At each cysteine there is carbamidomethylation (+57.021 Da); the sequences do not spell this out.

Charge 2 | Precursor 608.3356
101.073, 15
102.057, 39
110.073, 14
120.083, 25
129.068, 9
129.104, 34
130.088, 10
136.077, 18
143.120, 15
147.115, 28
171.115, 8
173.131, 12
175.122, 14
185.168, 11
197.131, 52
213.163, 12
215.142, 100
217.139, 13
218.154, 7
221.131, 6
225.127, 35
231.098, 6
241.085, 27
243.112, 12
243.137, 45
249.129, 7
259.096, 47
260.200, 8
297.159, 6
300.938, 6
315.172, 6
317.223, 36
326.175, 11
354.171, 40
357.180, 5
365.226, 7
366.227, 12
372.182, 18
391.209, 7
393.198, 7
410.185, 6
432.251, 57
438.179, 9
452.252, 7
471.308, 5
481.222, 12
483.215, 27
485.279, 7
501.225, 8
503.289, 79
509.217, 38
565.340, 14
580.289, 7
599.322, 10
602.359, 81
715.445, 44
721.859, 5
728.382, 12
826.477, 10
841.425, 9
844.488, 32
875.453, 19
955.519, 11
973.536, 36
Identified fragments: 215.142 a2 | 602.359 y6 | 503.289 y5 | 432.251 y4 | 259.096 internal EE | 243.137 b2 | 715.445 y7 | 354.171 b3-H2O | 102.057 a1 | 317.223 y3 | 973.536 y9 | 225.127 b2-H2O | 129.104 y1-H2O | 844.488 y8 | 147.115 y1 | 483.215 b4-H2O | 241.085 internal EE-H2O | 372.182 b3 | 143.120 internal VA-CO | 213.163 internal IV | 955.519 y9-H2O | 185.168 internal IV-CO | 130.088 y1-NH3 | 826.477 y8-H2O | 171.115 internal VA | 501.225 b4 | 260.200 y2 | 357.180 internal AN(deam)GL
Peptide call: ELEEIVAN(deam)GLK
Confidence: near certain, 99%
Calculated mass: 1214.6394 Da | Intensity explained: 68% | Backbone bonds with an ion: 9 of 10 | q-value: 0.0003 | Neutral mass: 1214.657 Da

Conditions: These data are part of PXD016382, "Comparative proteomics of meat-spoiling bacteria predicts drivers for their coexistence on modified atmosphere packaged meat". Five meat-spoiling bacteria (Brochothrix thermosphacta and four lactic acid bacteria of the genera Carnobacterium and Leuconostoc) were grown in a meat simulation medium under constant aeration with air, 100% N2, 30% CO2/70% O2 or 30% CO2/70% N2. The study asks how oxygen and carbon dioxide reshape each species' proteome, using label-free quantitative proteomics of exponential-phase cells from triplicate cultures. Conditions of this sample: material: bacterial cells; medium: meat simulation medium; time: exponential growth phase. Proteins were subjected to digestion with trypsin. Tandem mass spectra were obtained on Q Exactive HF-X by means of HCD fragmentation.